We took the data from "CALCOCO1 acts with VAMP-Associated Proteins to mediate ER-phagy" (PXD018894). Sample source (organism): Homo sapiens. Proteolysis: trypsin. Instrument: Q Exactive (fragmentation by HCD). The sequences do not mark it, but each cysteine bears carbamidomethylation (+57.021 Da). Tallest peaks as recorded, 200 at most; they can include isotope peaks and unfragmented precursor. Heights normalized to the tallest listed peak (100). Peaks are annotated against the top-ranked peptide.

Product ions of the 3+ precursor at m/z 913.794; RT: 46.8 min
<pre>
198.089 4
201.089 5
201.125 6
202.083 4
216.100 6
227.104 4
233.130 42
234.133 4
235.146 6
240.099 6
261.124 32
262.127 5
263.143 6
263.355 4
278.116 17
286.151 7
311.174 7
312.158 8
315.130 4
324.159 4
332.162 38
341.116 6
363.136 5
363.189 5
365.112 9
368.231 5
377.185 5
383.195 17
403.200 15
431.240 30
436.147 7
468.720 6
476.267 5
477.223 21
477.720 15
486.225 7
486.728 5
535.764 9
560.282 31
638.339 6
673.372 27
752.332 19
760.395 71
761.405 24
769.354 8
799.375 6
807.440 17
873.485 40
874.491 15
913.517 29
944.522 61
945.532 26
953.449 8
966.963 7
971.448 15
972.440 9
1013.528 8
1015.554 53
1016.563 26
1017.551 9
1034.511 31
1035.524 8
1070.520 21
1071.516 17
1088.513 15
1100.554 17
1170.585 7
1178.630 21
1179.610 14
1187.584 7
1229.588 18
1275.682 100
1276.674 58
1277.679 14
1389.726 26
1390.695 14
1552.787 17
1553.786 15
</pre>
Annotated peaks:
* 198.089 = b2-H2O
* 201.089 = AE internal
* 201.125 = SL internal
* 202.083 = NS internal
* 216.100 = b2
* 233.130 = PY-CO internal
* 234.133 = PY-CO internal 13C
* 235.146 = VY-CO internal
* 261.124 = PY internal
* 262.127 = PY internal 13C
* 263.143 = VY internal
* 278.116 = YN internal
* 286.151 = y2-NH3
* 311.174 = b3-H2O
* 312.158 = b3-NH3
* 315.130 = AEN internal
* 332.162 = PYA internal
* 377.185 = VYN internal
* 383.195 = b4-NH3
* 403.200 = PYAA internal
* 431.240 = y3
* 560.282 = y4
* 638.339 = y11(2+)
* 673.372 = y5
* 760.395 = y6
* 761.405 = y6 13C
* 769.354 = b8-H2O
* 873.485 = y7
* 874.491 = y7 13C
* 944.522 = y8
* 945.532 = y8 13C
* 971.448 = b10-H2O
* 1015.554 = y9
* 1016.563 = y9 13C
* 1070.520 = b11-H2O
* 1071.516 = b11-H2O 13C
* 1088.513 = b11
* 1170.585 = y21(2+)
* 1178.630 = y10
* 1187.584 = b12
* 1275.682 = y11
* 1276.674 = y11 13C
* 1277.679 = y11 13C2
* 1389.726 = y12
* 1552.787 = y13
* 1553.786 = y13 13C
Best candidate: QSLAENSGTTVVYNPYAALSIEQQR
Confidence in the match: 0.99
Other contenders: -
Formula: C118H187N33O42
Theoretical neutral mass: 2738.3511 Da
Bond coverage: 14 of 24
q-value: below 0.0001
Protein's organism: Homo sapiens
Residues the ladder does not order: Q1-S2, L3-A4, E5-V11, Q23-R25